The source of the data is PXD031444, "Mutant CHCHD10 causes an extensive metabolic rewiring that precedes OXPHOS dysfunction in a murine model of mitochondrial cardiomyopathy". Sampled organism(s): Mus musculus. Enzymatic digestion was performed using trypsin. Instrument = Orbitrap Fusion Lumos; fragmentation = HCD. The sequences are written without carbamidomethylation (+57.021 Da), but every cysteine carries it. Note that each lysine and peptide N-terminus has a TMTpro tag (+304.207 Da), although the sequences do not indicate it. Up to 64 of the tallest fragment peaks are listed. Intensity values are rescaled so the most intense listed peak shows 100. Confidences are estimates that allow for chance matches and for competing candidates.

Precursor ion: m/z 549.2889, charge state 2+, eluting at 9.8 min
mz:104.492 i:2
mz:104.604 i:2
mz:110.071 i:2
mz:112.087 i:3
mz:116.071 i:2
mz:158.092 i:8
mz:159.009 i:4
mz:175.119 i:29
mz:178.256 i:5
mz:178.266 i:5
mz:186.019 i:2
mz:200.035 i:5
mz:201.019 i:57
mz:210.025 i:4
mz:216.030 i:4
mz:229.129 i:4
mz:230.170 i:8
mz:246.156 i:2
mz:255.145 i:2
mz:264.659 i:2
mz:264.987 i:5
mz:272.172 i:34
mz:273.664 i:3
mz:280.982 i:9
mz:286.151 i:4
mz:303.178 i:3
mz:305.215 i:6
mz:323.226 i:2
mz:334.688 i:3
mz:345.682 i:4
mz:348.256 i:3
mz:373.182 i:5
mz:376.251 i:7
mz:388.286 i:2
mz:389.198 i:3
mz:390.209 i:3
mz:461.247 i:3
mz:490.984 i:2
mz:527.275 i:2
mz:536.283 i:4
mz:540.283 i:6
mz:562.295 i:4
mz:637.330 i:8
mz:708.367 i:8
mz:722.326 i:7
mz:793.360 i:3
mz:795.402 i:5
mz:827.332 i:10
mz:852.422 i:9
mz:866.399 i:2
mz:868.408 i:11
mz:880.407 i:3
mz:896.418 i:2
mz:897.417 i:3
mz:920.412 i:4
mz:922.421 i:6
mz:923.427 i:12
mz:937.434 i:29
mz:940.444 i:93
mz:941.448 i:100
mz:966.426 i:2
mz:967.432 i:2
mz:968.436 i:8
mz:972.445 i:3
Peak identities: 175.119: y1, 246.156: y2, 303.178: y3, 390.209: y4, 461.247: y5, 562.295: y6, 722.326: y7, 376.251: b1, 536.283: b2, 637.330: b3, 708.367: b4, 795.402: b5, 852.422: b6, 158.092: y1-NH3, 229.129: y2-NH3, 286.151: y3-NH3, 373.182: y4-NH3, 348.256: a1, 540.283: precursor-H2O^2, 112.087: Imm-R-NH3, 305.215: tag ion
Best candidate: ACTASGAR
Certainty: confident, 99%
Formula: C37[13C]7H77N13[15N]2O15S | Calculated mass: 1096.5620 Da | Precursor mass error: +1.2 ppm | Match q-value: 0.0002 | Source protein: von Willebrand factor A domain-containing protein 1 (Vwa1, Q8R2Z5) | Precursor neutral mass: 1096.563 Da